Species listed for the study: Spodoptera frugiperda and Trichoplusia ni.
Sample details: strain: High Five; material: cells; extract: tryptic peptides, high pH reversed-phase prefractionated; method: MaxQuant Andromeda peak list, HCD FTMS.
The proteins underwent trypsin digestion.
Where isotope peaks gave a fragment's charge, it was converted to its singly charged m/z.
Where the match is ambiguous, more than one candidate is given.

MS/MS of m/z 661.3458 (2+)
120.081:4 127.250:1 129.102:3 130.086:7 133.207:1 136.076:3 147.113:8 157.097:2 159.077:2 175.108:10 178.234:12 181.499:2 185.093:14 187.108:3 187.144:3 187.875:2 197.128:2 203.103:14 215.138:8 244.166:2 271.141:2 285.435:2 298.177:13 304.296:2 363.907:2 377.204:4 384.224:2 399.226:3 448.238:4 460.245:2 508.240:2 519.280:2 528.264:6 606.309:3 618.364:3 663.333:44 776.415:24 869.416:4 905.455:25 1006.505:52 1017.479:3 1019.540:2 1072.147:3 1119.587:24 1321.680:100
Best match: TTLTELGSAATEK
How sure: high, 99%
PTMs: none; Monoisotopic mass: 1320.6773 Da; Precursor mass error: -0.2 ppm; Explained intensity: 86%; Bonds covered: 10 of 12; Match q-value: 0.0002; Observed mass: 1320.677 Da
Fragment annotation: 129.10: y1-H2O, 130.09: y1-NH3, 147.11: y1, 159.08: int SA, 175.11: a2, 185.09: b2-H2O, 187.14: int TL-CO, 197.13: int TL-H2O, 203.10: b2, 215.14: int TL, 298.18: b3-H2O, 377.20: y3, 399.23: b4-H2O, 448.24: y4, 519.28: y5, 528.26: b5-H2O, 606.31: y6, 663.33: y7, 776.42: y8, 905.46: y9, 1006.51: y10, 1119.59: y11, 1321.68: parent